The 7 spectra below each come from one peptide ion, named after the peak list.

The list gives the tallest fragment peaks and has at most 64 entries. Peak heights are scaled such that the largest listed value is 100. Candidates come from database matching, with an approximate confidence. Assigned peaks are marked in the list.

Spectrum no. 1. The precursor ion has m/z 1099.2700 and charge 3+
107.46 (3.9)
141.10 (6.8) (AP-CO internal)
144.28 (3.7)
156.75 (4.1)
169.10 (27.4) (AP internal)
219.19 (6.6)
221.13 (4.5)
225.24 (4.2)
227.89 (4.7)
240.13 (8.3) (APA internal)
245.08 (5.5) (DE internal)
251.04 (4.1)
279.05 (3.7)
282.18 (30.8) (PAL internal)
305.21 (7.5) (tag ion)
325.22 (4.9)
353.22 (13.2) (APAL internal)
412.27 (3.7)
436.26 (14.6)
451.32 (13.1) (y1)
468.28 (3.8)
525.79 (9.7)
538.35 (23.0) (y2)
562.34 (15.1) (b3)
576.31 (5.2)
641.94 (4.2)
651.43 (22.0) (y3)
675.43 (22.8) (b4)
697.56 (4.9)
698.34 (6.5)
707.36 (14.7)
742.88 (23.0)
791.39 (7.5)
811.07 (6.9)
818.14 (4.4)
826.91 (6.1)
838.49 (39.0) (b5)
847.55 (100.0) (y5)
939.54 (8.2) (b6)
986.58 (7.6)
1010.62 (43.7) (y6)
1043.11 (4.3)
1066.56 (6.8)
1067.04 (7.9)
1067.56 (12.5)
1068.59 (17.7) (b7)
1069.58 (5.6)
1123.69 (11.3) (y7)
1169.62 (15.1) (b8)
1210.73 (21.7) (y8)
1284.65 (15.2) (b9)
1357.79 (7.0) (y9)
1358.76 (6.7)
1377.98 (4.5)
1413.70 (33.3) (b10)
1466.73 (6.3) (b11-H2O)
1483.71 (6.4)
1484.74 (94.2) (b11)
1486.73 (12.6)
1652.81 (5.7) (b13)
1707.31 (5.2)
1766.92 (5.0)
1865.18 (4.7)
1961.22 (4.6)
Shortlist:
1. [+304.2054]-GSILYTETDEAPALATFSLYPVISK[+304.2054] isolated at M+1: 0.99
Modified residues: an iTRAQ 8-plex tag on the N-terminus and an iTRAQ 8-plex tag on K25
Matched intensity: 71%

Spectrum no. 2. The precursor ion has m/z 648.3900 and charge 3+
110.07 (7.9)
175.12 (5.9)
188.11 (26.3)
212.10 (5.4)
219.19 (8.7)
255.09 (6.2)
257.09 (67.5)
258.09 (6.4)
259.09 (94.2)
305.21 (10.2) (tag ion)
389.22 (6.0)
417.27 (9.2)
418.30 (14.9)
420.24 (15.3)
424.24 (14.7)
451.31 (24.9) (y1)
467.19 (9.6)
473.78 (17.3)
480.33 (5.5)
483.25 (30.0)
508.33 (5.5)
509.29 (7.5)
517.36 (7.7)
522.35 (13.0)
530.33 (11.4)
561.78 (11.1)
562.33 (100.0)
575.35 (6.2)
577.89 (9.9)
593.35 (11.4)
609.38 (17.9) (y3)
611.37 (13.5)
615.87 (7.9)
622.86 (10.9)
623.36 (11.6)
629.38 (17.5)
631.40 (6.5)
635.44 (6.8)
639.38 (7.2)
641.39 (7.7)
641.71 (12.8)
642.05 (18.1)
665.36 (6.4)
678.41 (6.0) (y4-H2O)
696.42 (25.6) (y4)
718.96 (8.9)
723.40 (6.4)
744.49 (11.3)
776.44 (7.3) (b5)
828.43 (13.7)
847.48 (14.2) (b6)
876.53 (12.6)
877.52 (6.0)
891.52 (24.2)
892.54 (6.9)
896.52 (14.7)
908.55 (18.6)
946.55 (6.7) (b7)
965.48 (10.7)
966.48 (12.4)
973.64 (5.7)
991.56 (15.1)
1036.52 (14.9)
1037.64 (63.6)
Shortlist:
1. [+304.2054]-TDALAAVANLSGTK[+304.2054] isolated at M+3: 0.85
2. another sequence or form: 0.15
Modified residues: an iTRAQ 8-plex tag on the N-terminus and an iTRAQ 8-plex tag on K14
Matched intensity: 11%

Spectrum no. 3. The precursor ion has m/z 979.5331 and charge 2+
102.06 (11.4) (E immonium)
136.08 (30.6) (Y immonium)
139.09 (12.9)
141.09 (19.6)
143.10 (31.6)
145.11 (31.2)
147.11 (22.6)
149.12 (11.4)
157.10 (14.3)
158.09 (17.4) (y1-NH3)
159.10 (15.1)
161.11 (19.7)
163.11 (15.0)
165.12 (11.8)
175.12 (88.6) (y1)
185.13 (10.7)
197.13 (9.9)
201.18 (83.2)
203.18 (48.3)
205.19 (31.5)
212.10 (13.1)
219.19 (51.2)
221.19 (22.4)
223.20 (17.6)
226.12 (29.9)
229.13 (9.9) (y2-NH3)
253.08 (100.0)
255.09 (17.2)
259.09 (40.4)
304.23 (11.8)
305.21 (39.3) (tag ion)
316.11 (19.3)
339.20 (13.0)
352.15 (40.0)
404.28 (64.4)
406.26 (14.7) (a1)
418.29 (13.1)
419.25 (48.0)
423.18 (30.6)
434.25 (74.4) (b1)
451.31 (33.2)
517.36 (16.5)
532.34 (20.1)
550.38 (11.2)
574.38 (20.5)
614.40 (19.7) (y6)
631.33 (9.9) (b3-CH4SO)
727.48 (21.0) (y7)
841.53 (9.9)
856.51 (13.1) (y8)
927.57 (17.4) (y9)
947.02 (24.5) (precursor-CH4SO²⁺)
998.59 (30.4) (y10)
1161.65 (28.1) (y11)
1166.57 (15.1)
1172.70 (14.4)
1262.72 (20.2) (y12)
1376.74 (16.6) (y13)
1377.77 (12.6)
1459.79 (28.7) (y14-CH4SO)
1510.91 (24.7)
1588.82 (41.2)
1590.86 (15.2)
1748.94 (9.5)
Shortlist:
1. [+304.2054]-EM[+15.9949]NTYAAEIAALLAR isolated at M+1: 0.98
Modified residues: an iTRAQ 8-plex tag on the N-terminus and oxidation on M2
Matched intensity: 31%

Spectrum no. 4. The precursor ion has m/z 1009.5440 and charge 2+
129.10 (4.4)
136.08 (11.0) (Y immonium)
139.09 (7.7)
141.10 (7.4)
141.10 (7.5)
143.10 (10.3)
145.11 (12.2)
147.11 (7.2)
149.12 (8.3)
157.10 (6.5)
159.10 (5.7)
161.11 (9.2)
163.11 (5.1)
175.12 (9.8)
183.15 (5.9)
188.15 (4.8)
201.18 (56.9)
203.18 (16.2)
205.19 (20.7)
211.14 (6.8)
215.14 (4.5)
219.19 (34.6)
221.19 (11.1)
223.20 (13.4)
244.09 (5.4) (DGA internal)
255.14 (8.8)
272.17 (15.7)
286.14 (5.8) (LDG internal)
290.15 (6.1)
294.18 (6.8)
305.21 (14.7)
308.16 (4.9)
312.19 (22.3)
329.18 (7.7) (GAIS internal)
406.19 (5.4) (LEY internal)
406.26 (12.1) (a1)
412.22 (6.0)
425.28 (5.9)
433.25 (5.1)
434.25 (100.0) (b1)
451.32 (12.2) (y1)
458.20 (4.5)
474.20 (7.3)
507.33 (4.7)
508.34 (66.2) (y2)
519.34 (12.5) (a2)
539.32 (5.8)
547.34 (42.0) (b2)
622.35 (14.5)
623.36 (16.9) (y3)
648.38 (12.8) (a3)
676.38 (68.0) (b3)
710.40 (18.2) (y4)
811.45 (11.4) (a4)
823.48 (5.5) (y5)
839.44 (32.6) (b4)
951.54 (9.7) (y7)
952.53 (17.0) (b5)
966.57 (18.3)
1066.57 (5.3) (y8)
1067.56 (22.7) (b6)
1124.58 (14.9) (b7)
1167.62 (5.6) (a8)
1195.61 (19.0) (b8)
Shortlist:
1. [+304.2054]-ELEYLDGAISN[+0.9840]GK[+304.2054]: 0.99
Modified residues: an iTRAQ 8-plex tag on the N-terminus, deamidation on N11 and an iTRAQ 8-plex tag on K13
Matched intensity: 56%

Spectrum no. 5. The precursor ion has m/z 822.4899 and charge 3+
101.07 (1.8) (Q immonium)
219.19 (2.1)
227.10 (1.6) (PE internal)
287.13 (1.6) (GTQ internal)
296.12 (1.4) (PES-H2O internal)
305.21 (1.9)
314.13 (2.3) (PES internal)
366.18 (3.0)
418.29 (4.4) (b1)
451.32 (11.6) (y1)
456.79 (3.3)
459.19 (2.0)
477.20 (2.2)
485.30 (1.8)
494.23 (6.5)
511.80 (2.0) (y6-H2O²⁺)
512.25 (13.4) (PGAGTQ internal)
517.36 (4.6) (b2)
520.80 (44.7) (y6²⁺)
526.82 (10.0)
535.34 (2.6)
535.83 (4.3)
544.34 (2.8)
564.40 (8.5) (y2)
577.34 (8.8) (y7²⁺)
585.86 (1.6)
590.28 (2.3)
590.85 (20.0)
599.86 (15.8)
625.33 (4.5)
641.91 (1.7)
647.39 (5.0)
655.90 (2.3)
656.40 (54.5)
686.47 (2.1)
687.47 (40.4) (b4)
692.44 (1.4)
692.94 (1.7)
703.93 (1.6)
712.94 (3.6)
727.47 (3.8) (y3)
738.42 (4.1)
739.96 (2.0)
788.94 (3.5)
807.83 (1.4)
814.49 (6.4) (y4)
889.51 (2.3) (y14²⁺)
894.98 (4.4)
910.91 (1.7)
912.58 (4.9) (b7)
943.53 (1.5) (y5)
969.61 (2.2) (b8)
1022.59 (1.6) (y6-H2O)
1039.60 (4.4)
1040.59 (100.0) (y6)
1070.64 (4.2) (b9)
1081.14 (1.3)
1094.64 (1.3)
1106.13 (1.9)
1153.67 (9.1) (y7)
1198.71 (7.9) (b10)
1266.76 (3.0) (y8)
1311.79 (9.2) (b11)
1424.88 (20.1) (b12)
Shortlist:
1. [+304.2054]-IVGIPGAGTQLLPESYIK[+304.2054] isolated at M+1: 0.99
Modified residues: an iTRAQ 8-plex tag on the N-terminus and an iTRAQ 8-plex tag on K18
Matched intensity: 63%

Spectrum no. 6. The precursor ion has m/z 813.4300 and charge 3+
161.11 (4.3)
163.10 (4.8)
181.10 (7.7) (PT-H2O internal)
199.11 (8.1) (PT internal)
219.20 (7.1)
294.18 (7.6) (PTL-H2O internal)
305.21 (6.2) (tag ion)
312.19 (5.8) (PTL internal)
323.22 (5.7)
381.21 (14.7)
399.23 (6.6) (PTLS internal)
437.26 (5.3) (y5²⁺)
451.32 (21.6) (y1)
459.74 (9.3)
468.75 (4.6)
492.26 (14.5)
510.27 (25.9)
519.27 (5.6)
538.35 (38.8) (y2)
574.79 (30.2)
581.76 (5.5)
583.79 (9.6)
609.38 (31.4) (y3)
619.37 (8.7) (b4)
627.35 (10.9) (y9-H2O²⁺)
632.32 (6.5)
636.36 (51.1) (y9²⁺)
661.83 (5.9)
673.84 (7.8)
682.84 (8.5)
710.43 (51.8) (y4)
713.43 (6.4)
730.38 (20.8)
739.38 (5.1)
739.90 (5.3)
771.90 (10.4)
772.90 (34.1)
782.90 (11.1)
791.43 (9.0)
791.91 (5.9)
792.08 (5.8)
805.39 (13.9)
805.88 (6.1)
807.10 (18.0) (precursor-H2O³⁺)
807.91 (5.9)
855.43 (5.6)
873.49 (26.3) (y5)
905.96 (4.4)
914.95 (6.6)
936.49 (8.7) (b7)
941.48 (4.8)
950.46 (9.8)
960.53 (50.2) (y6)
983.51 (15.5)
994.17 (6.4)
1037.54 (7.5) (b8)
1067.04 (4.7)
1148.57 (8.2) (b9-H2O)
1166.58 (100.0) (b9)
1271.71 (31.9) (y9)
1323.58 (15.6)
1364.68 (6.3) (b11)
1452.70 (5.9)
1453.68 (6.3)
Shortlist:
1. [+304.2054]-ATAASTETEPTLSYTASK[+304.2054] isolated at M+1: 0.99
Modified residues: an iTRAQ 8-plex tag on the N-terminus and an iTRAQ 8-plex tag on K18
Matched intensity: 57%

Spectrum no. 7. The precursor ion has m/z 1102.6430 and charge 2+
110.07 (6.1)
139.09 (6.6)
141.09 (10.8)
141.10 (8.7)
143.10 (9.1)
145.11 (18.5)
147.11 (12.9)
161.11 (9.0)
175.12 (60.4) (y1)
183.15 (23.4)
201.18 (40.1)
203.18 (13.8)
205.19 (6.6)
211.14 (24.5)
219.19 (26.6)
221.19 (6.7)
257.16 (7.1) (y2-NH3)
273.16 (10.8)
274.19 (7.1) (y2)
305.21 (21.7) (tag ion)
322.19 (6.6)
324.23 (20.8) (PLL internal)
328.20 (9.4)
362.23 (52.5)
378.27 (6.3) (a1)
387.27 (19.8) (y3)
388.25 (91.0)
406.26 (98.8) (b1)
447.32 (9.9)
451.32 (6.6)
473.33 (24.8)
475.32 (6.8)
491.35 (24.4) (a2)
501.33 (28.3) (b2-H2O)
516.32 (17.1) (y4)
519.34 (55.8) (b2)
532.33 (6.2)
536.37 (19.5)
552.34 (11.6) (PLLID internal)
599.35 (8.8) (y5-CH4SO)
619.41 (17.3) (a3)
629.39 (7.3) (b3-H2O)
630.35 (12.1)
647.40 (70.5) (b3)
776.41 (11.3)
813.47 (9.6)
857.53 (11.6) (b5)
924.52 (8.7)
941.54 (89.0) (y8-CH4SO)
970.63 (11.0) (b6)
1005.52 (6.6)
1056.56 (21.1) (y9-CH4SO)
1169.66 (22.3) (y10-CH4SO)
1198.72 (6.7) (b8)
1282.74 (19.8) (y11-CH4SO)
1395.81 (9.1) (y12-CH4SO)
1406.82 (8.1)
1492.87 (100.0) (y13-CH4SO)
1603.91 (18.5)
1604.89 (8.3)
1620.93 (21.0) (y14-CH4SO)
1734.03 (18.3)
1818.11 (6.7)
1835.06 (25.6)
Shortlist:
1. [+304.2054]-TIQPLLIDQTLM[+15.9949]ELVR isolated at M+1: 0.98
Modified residues: an iTRAQ 8-plex tag on the N-terminus and oxidation on M12
Matched intensity: 57%

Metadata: The material is from Phaeodactylum tricornutum. Digestion protease: trypsin. Instrument used: LTQ Orbitrap Velos.